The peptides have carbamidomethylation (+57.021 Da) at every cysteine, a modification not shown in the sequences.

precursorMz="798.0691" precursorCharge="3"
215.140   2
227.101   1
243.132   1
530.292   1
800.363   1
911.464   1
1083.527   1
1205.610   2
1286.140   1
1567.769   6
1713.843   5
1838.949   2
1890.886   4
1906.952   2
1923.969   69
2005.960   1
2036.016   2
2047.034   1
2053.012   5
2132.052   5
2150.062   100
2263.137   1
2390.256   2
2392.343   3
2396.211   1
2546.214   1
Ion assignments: 1713.843 y14 | 1923.969 y16 | 2053.012 y17 | 2150.062 y18 | 2263.137 y19 | 243.132 b2 | 1906.952 y16-NH3 | 2132.052 y18-H2O | 215.140 a2 | 227.101 int PE
Best candidate: ELPEPLFTFNHFNDFVNAIK
Assignment confidence: 0.90
Modified residues: none
Error: -1.9 ppm
Bonds covered: 5 of 19
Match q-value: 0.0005
Protein: Rho GTPase-activating protein 12 (Arhgap12, Q8C0D4)
Species: Mus musculus
Observed mass: 2391.185 Da

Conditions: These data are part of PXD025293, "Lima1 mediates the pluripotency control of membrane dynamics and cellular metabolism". organism=Mus musculus. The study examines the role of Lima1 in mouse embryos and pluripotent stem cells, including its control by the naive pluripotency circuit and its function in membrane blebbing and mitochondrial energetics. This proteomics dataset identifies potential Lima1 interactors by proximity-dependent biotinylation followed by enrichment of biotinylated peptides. Sample details: treatment: proximity-dependent biotinylation of Lima1 interactors; extract: anti-biotin antibody enrichment of biotinylated peptides. Digested with trypsin. Acquisition was done on timsTOF Pro. Where isotope peaks gave a fragment's charge, it was converted to its singly charged m/z.